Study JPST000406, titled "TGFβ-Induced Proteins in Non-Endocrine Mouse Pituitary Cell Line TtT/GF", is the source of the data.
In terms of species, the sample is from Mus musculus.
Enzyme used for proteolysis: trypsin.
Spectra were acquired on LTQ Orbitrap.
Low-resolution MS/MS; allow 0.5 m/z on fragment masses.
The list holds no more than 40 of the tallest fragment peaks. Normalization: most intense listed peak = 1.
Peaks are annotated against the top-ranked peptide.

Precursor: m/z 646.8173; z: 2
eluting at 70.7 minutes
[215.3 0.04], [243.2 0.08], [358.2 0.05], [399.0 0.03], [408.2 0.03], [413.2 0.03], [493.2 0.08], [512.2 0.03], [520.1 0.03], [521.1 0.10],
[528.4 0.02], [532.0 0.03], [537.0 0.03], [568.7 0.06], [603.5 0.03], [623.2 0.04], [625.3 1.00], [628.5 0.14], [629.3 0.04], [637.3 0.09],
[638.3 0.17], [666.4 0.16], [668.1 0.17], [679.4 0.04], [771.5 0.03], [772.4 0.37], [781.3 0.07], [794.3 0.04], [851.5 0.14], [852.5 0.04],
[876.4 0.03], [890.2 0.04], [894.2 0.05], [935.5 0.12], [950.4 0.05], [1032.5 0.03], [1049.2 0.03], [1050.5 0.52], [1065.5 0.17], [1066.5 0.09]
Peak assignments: 528.4 -> y4; 625.3 -> y5 +P; 772.4 -> y6 +F; 935.5 -> y7 +Y; 1050.5 -> y8 +D; 243.2 -> b2 +IE; 358.2 -> b3 +D; 521.1 -> b4 +Y; 1032.5 -> y8-H2O; 876.4 -> b7-H2O; 493.2 -> a4
Sequence: IEDYFPEFAR[Label:13C(6)]
Match confidence: 99%
Formula: C55[13C]6H83N13O18; Cleavages seen: 5 of 9; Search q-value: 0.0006; Source protein: Guanine nucleotide-binding protein G(s) subunit alpha isoforms XLas (Gnas, Q6R0H7); Order taken from the database: I1-E2, E7-R10